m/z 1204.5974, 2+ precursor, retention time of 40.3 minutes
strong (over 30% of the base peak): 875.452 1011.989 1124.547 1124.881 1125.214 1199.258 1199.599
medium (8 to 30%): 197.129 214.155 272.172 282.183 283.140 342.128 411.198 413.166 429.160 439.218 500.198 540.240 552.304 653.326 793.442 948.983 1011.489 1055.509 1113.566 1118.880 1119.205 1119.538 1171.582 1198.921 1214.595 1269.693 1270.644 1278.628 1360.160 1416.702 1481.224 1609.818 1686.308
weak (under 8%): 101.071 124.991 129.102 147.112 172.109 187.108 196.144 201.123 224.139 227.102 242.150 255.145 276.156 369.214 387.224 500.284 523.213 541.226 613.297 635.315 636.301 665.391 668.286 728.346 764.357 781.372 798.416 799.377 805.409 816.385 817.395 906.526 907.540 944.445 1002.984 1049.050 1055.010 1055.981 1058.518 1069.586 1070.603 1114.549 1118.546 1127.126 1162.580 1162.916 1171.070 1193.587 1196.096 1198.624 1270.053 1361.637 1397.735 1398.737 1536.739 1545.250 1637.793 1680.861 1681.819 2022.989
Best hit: LSVSPEDAPDQAEYIQLLYEK, probability 50%; LSVSPEDAPDQAEYIQILYEK, probability 50%
The sequence fits with Ile and with Leu.
Fragment annotation (first sequence):
| m/z | ion |
|---|---|
| 147.112 | y(1) |
| 276.156 | y(2) |
| 439.218 | y(3) |
| 552.304 | y(4) |
| 665.391 | y(5) |
| 793.442 | y(6) |
| 906.526 | y(7) |
| 1069.586 | y(8) |
| 1198.624 | y(9) |
| 1269.693 | y(10) |
| 1397.735 | y(11) |
| 1609.818 | y(13) |
| 805.409 | y(13)^2+ |
| 1680.861 | y(14) |
| 1011.489 | y(17)^2+ |
| 1055.010 | y(18)^2+ |
| 201.123 | b(2) |
| 387.224 | b(4) |
| 728.346 | b(7) |
| 799.377 | b(8) |
| 129.102 | y(1)-18 |
| 1002.984 | y(17)-17^2+ |
| 282.183 | b(3)-18 |
| 369.214 | b(4)-18 |
| 781.372 | b(8)-18 |
| 1196.096 | prec-17^2+ |
| 101.071 | Q immonium |
| 1011.989 | y(17)^2+ isotope |
| 1055.509 | y(18)^2+ isotope |
| 1398.737 | y(11) isotope |

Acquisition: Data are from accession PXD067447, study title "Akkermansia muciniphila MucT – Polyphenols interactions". The sample was obtained from Akkermansia muciniphila ATCC BAA-835. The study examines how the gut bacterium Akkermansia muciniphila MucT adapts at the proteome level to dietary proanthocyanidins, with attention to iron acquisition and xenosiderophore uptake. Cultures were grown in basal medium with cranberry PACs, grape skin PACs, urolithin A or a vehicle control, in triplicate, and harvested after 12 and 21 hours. The sample: strain: MucT (ATCC BAA-835); material: cells; medium: basal medium; treatment: vehicle control; time: 12 h. The peptides result from digestion with trypsin. Recorded with HCD fragmentation (instrument: Orbitrap Exploris 480).